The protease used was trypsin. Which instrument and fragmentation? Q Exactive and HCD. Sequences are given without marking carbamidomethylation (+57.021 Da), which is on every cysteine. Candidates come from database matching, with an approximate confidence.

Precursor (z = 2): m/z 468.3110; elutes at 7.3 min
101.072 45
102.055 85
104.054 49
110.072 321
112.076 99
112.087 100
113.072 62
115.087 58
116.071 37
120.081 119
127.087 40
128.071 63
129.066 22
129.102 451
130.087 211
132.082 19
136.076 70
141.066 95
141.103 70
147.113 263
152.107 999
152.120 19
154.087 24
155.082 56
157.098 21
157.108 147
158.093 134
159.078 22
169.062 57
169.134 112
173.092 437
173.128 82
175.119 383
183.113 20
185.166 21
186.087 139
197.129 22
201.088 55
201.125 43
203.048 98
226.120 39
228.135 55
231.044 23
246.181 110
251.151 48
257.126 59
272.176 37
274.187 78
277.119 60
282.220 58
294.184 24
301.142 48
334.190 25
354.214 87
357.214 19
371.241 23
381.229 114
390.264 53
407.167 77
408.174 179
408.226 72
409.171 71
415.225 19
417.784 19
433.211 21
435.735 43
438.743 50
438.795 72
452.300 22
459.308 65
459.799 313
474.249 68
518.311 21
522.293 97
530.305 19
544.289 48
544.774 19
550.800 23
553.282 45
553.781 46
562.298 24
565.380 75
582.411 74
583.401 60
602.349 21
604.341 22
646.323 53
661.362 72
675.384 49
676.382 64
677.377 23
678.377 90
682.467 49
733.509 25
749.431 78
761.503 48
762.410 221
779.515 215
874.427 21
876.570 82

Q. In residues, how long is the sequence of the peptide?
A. 7 amino acid residues.

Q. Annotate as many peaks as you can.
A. y1 at 175.12 | y2 at 371.24 | y4 at 583.40 | y5 at 682.47 | y6 at 779.52 | y6++ at 390.26 | b4 at 452.30 | b5 at 565.38 | b6 at 761.50 | y1-H2O at 157.11 | y1-NH3 at 158.09 | y2-NH3 at 354.21 | b5-H2O++ at 274.19 | a6 at 733.51 | p-H2O++ at 459.31 | p-NH3++ at 459.80 | immonium R-NH3 at 112.09

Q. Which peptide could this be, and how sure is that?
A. RPVVLK(+68.03)R (confidence 0.99)

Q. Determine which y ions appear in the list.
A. y1, y2, y4, y5 and y6.

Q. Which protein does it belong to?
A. Ribosomal protein uL16 3-hydroxylase (roxA, P27431), residues 20 to 26.